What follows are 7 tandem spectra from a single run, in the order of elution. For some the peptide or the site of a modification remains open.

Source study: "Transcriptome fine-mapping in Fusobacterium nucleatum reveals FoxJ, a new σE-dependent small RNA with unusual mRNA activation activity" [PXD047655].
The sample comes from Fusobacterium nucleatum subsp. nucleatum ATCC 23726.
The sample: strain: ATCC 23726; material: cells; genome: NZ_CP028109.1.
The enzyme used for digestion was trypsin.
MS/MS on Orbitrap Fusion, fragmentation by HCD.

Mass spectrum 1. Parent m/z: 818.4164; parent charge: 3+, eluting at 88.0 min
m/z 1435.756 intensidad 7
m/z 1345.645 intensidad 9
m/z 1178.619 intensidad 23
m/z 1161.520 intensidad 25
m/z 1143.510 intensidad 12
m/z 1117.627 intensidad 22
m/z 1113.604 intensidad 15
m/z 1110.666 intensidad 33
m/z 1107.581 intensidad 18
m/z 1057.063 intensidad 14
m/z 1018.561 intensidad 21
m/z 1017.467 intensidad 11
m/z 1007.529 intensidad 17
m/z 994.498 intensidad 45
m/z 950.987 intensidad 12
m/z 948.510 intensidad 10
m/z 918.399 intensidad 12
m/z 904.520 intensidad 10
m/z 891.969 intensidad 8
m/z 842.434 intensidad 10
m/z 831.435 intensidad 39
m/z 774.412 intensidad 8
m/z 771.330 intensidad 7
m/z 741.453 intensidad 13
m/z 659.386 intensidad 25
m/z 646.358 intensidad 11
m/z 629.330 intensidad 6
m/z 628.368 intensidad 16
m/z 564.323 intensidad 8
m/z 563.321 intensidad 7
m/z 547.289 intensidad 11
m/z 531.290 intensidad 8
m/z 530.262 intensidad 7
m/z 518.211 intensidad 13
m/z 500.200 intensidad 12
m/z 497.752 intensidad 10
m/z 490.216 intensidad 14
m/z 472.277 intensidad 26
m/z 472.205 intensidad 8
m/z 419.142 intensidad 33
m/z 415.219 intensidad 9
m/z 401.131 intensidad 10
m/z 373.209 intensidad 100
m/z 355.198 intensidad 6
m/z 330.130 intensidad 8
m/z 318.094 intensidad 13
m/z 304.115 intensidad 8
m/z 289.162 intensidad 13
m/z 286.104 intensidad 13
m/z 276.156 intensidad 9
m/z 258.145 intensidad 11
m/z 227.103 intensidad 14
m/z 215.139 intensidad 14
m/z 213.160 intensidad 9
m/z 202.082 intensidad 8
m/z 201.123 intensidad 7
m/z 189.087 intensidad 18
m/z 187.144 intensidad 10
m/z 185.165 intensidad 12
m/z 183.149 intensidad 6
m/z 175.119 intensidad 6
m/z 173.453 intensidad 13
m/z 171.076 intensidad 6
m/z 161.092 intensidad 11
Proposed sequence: DTSATHGTFVSGIALYGDKLENR as its M+1 isotope
P(correct): 0.90
Ion assignments: 175.119 y1 | 189.087 a2 | 258.145 int. SGI | 286.104 b3-18 | 289.162 y2 | 304.115 b3 | 497.752 y8^2 | 531.290 y4 | 646.358 y11^2 | 659.386 y5 | 771.330 b8 | 774.412 y6 | 831.435 y7 | 891.969 y16^2 | 918.399 b9 | 994.498 y8 | 1017.467 b10 | 1107.581 y9 | 1143.510 b12-18 | 1161.520 b12 | 1178.619 y10 | 1345.645 b14 | 1435.756 y13

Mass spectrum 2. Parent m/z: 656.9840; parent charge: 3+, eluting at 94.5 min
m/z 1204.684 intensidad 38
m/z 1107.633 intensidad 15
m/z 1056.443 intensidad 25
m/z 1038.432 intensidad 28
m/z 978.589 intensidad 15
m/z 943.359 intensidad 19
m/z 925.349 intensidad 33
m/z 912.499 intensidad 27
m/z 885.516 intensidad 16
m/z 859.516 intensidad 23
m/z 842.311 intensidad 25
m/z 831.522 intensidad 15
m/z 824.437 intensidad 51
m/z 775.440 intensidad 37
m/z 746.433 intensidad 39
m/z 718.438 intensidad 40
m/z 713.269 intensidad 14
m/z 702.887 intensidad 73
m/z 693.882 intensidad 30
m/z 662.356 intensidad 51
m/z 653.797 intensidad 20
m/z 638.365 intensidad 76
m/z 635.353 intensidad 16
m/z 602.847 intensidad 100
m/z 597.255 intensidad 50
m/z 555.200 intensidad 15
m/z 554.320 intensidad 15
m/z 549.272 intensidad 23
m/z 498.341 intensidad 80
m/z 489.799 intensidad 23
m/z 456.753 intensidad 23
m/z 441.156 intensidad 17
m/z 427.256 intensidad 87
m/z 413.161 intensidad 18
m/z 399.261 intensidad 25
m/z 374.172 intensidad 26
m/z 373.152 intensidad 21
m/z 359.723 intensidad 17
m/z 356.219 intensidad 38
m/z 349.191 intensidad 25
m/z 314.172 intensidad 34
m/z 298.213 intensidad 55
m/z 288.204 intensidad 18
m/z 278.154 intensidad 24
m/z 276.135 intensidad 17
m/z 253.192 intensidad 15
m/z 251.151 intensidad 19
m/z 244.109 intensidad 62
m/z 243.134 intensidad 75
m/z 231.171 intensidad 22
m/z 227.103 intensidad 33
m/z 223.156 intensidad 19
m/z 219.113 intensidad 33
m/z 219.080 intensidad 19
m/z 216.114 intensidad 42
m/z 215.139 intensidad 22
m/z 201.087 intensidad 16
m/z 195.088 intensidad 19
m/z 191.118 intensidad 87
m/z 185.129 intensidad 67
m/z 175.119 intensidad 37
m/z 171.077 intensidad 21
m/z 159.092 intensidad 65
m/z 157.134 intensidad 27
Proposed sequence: DMGHNSAETIHILAEAMK as its M+1 isotope
P(correct): 0.99
Ion assignments: 219.080 a2 | 278.154 y2 | 298.213 int. ILA | 314.172 int. LAE | 349.191 y3 | 413.161 a4 | 427.256 int. ILAE | 441.156 b4 | 456.753 y8^2 | 549.272 y5 | 555.200 b5 | 597.255 b11^2 | 653.797 b12^2 | 662.356 y6 | 713.269 b7 | 775.440 y7 | 842.311 b8 | 912.499 y8 | 925.349 b9-18 | 943.359 b9 | 1038.432 b10-18 | 1056.443 b10

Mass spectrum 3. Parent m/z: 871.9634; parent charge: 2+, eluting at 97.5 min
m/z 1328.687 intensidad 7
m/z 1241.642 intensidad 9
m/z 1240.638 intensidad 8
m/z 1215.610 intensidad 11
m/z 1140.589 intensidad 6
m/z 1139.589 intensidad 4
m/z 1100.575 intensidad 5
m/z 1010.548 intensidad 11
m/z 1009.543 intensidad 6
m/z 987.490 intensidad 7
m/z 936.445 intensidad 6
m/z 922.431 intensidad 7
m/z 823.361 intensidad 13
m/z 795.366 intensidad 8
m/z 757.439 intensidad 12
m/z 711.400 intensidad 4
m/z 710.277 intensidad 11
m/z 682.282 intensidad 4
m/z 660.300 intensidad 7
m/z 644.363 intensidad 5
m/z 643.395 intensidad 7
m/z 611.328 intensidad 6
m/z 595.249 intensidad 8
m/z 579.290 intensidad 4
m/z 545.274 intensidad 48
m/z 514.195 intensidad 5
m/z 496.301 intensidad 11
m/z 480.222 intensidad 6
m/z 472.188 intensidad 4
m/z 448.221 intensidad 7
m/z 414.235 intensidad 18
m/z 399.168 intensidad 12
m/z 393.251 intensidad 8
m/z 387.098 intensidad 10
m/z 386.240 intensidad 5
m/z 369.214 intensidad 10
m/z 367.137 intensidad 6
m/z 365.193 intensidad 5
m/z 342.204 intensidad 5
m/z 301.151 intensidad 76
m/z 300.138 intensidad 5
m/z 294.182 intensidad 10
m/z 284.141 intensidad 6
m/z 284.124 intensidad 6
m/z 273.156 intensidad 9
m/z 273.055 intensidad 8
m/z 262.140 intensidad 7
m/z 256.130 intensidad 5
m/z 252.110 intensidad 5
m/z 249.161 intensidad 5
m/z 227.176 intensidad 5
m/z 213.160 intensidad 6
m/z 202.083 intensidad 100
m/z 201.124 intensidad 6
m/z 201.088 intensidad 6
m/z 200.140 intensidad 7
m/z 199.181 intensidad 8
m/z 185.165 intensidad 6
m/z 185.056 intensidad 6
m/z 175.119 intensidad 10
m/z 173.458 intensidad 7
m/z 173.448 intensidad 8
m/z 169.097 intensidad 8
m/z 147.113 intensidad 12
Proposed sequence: SNVLIDLDNDHIVFK as its M+1 isotope
P(correct): 0.98
Ion assignments: 147.113 y1 | 185.056 b2-17 | 185.165 int. VL-28 | 199.181 int. LI-28 | 202.083 b2 | 213.160 int. VL | 227.176 int. LI | 273.156 a3 | 284.124 b3-17 | 294.182 y2 | 301.151 b3 | 342.204 int. LID | 367.137 int. NDH | 386.240 a4 | 393.251 y3 | 414.235 b4 | 480.222 int. NDHI | 643.395 y5 | 987.490 y8 | 1100.575 y9 | 1215.610 y10 | 1328.687 y11

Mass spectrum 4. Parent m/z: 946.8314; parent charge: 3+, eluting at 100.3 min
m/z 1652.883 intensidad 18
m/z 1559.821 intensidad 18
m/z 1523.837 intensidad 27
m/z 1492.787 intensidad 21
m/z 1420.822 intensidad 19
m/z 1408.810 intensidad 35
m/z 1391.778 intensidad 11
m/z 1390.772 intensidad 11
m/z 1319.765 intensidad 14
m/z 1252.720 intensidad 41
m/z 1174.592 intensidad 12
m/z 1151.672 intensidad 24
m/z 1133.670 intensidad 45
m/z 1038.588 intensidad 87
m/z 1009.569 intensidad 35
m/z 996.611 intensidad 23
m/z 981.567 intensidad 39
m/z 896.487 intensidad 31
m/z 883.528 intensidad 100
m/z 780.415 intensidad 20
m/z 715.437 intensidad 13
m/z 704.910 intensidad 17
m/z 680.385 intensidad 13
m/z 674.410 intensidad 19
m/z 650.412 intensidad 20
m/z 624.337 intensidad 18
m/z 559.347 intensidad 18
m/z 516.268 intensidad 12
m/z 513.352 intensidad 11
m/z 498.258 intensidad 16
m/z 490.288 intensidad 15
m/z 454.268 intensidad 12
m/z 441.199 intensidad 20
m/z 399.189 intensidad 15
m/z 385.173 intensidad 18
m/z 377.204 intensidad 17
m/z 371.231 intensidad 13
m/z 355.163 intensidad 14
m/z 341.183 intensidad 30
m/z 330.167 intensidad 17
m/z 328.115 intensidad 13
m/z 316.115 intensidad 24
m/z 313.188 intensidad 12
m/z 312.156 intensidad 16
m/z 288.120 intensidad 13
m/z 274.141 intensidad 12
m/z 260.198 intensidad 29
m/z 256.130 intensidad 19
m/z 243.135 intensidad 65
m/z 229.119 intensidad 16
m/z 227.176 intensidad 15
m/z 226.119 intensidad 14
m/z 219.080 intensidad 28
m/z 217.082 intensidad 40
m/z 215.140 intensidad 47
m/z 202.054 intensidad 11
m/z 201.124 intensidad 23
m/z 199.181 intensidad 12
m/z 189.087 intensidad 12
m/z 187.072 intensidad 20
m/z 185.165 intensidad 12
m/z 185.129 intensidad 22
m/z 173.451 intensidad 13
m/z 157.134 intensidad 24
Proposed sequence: IESSVIEESIVEN(deam)GVTIGPYAHLRPK
P(correct): 0.90
Ion assignments: 215.140 a2 | 243.135 b2 | 256.130 int. SSV-18 | 274.141 int. SSV | 312.156 b3-18 | 330.167 b3 | 371.231 int. GVTI | 399.189 b4-18 | 498.258 b5-18 | 513.352 y4 | 516.268 b5 | 650.412 y5 | 704.910 y13^2 | 981.567 y8 | 1038.588 y9 | 1151.672 y10 | 1252.720 y11 | 1391.778 y13-17 | 1408.810 y13 | 1523.837 y14 | 1652.883 y15

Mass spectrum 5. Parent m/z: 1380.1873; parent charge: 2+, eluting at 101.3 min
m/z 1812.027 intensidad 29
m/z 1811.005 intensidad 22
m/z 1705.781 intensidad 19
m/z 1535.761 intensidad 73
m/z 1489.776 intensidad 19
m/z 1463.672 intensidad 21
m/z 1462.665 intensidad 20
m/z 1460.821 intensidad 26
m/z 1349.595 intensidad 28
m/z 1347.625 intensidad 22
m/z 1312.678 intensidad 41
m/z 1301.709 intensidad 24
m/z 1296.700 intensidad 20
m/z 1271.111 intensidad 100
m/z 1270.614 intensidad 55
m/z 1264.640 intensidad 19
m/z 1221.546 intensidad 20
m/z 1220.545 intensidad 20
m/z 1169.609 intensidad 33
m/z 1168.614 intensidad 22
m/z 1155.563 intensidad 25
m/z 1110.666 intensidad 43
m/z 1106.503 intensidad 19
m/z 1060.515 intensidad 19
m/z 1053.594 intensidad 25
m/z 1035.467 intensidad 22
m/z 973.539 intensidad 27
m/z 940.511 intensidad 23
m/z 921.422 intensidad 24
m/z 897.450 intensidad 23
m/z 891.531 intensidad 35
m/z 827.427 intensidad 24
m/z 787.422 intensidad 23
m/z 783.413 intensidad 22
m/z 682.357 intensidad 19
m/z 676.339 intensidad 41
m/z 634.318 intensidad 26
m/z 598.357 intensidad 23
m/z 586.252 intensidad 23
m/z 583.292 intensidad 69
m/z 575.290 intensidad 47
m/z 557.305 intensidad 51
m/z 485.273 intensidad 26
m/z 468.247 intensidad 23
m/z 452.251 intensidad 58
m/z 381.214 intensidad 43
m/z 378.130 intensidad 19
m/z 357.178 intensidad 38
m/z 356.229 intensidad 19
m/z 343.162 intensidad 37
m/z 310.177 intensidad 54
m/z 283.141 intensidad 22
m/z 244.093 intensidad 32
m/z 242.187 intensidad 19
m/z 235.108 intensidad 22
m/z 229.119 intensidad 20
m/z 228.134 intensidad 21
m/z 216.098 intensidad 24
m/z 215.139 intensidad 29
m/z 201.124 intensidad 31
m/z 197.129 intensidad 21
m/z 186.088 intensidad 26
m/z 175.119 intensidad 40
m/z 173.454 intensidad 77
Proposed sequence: IKNELNDLIDKDSEAYNTVMAAYK as its M+1 isotope
P(correct): 0.99
Ion assignments: 242.187 b2 | 310.177 y2 | 343.162 int. LND | 356.229 b3 | 357.178 int. NEL | 381.214 y3 | 452.251 y4 | 468.247 b4-17 | 485.273 b4 | 583.292 y5 | 598.357 b5 | 682.357 y6 | 783.413 y7 | 827.427 b7 | 897.450 y8 | 940.511 b8 | 1053.594 b9 | 1060.515 y9 | 1168.614 b10 | 1169.609 b10+i | 1347.625 y12 | 1462.665 y13 | 1463.672 y13+i | 1705.781 y15

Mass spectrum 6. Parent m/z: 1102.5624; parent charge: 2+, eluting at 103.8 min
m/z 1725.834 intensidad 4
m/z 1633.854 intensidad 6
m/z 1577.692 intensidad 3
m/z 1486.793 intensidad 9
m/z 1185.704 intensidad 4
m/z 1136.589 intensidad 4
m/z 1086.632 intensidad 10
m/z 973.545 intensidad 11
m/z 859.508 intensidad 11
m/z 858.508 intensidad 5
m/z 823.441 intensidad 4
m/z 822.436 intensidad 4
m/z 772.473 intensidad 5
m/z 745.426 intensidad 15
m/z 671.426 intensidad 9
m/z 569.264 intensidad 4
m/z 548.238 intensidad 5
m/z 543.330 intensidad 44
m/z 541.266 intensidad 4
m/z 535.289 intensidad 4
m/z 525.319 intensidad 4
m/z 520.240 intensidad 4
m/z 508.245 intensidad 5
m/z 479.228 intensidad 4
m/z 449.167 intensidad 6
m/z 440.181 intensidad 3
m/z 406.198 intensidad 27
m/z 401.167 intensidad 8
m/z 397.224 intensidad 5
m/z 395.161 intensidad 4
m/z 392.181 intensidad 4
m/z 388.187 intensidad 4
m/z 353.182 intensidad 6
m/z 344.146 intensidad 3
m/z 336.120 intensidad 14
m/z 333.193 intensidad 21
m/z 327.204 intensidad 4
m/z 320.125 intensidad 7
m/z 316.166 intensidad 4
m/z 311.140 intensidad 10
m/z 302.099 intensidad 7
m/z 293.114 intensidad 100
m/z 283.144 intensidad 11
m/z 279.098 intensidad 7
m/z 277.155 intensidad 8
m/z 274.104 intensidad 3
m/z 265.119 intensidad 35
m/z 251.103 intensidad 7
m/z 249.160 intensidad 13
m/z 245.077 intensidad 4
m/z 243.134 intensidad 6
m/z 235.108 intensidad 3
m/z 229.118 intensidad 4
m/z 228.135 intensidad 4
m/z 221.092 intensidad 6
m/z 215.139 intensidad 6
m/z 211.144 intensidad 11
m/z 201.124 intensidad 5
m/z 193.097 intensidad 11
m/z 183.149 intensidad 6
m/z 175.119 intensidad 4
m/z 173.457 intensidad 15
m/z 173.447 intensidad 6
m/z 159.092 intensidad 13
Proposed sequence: YEIYFGDEVINSTKPIWK as its M+2 isotope
P(correct): 0.99
Ion assignments: 159.092 immonium W | 183.149 int. PI-28 | 201.124 int. EV-28 | 211.144 int. PI | 215.139 int. EI-28 | 228.135 int. IN | 229.118 int. EV | 243.134 int. EI | 245.077 int. DE | 249.160 int. IY-28 | 265.119 a2 | 277.155 int. IY | 283.144 int. YF-28 | 293.114 b2 | 302.099 int. GDE | 311.140 int. YF | 316.166 y2-17 | 320.125 int. FGD | 327.204 int. VIN | 333.193 y2 | 344.146 int. DEV | 388.187 b3-18 | 397.224 int. PIW | 401.167 int. GDEV | 406.198 b3 | 449.167 int. FGDE | 525.319 y4-18 | 541.266 a4 | 543.330 y4 | 569.264 b4 | 671.426 y5 | 772.473 y6 | 859.508 y7 | 973.545 y8 | 1086.632 y9 | 1185.704 y10 | 1486.793 y13 | 1633.854 y14

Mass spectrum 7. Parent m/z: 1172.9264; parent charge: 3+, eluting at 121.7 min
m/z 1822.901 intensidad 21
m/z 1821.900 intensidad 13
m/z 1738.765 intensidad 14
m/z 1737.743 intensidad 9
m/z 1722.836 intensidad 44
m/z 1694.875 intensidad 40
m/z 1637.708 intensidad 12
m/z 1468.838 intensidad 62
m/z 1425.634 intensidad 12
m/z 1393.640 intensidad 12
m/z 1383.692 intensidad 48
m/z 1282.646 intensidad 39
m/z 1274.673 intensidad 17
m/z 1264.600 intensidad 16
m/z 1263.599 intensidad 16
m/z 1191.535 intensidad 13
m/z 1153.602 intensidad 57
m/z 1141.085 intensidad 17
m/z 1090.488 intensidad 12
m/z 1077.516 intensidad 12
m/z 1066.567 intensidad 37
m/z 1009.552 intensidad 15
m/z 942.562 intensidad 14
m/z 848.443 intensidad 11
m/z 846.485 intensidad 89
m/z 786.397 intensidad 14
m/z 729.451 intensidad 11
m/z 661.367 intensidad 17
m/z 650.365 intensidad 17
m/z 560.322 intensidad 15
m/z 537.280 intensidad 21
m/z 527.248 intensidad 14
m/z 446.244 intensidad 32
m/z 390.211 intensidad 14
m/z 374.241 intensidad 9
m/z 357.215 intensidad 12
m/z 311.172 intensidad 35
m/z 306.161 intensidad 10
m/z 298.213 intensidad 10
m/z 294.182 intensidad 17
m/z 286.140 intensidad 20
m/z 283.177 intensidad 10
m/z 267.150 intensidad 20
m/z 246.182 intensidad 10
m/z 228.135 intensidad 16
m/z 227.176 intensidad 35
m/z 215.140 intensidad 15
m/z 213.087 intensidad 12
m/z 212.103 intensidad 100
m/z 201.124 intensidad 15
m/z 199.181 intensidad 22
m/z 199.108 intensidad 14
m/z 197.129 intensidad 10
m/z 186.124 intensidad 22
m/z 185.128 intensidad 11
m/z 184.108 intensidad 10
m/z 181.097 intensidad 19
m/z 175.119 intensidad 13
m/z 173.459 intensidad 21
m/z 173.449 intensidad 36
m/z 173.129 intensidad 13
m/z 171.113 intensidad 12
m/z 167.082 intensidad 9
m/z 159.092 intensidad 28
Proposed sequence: LLASFTENRLEGFEDVPTLTESGYPVIFGSAR as its M+1 isotope
P(correct): 0.45
Other contenders: ILASFTDQRLEGFEDVPTLTESGYPVIFGSAR as its M+1 isotope, probability 0.45
The fragments do not clearly separate these candidates.
Ion assignments under the best match: 175.119 y1 | 199.181 a2 | 227.176 b2 | 298.213 b3 | 390.211 y4 | 537.280 y5 | 650.365 y6 | 846.485 y8 | 1009.552 y9 | 1066.567 y10 | 1153.602 y11 | 1274.673 b11 | 1282.646 y12 | 1383.692 y13 | 1694.875 y16 | 1722.836 b15 | 1821.900 b16 | 1822.901 b16+i